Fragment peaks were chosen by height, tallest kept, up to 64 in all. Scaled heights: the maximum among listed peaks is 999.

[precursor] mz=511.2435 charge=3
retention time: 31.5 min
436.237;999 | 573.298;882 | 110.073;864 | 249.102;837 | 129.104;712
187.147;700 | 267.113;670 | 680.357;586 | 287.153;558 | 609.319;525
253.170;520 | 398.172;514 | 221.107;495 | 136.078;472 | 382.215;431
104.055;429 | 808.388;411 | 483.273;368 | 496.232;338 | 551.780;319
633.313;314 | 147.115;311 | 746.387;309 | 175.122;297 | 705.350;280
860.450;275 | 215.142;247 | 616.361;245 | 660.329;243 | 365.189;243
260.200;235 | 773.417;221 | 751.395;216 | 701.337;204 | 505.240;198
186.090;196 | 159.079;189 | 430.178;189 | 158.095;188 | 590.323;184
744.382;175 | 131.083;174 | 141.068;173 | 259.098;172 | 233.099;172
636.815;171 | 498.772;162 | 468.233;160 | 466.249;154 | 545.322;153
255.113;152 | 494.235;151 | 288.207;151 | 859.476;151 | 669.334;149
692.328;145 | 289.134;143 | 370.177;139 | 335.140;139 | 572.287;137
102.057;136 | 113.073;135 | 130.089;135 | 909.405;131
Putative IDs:
1. EHYGNASSIHGFGR, probability 90%
PTMs: none | Elemental formula: C66H94N22O21 | Calculated monoisotopic mass: 1530.6964 Da | Mass error: +8.0 ppm | Matched intensity: 39% | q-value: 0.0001 | Order not shown by the fragments: G4-N5, S8-I9, G11-G13
Interpreted peaks:
* 102.057 = a_1
* 110.073 = imm(H)
* 136.078 = imm(Y)
* 158.095 = y_1-17
* 175.122 = y_1
* 249.102 = b_2-18
* 267.113 = b_2
* 287.153 = y_5^2
* 335.140 = int YGN
* 430.178 = b_3
* 436.237 = y_4
* 466.249 = y_9^2
* 468.233 = y_13^3
* 505.240 = precursor-18^3
* 551.780 = y_11^2
* 573.298 = y_5
* 633.313 = y_12^2
* 773.417 = y_7
* 860.450 = y_8

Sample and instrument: Recorded for this sample: material: bacterial cells; medium: meat simulation medium; time: exponential growth phase. The digesting enzyme was trypsin. These are HCD spectra acquired on Q Exactive HF-X.